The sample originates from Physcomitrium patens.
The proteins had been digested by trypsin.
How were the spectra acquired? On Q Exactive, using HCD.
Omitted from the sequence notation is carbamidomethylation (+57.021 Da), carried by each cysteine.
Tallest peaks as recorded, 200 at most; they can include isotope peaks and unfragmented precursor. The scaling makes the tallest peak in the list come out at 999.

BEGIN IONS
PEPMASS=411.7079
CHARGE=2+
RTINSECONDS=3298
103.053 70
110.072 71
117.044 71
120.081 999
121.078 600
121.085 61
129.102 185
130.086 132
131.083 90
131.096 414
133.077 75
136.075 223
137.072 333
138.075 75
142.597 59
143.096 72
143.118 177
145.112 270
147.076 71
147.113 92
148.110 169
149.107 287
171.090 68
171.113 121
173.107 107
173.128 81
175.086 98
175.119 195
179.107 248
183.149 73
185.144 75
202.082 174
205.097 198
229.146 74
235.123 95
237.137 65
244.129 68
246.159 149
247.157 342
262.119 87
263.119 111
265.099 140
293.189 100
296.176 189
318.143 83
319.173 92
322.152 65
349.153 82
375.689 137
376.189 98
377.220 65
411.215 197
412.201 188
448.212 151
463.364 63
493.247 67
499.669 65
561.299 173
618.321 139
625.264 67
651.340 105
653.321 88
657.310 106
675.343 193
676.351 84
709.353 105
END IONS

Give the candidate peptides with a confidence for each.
{"FGGIEGSR": "99%"}

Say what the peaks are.
  120.081 immonium F
  121.085 immonium F 13C
  175.119 y1
  205.097 b2
  262.119 b3
  319.173 y3
  448.212 y4
  561.299 y5
  618.321 y6
  675.343 y7
  676.351 y7 13C

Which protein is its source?
Protein-lysine N-methyltransferase PHYPA_020227 (LOC112291977, A0A2K1JEI9), residues 339 to 346.

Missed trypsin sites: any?
There are none.

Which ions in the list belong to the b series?
b2 and b3.